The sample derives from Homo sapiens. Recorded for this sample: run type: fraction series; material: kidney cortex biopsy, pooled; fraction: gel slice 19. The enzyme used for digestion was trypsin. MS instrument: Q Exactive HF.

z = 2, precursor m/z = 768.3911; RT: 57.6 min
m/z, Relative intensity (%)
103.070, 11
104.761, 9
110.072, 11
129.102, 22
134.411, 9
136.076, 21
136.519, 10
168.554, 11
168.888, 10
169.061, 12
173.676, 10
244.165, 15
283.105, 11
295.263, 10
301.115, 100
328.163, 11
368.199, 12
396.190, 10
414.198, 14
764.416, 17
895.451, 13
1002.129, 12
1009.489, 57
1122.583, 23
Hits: {"DGQLLPSSNYSNIK": "about even, 60%"}
Measured neutral mass: 1534.768 Da
Matched peaks: 129.102 is y1-H2O | 136.076 is immonium Y | 283.105 is b3-H2O | 301.115 is b3 | 396.190 is b4-H2O | 414.198 is b4 | 1009.489 is y9 | 1122.583 is y10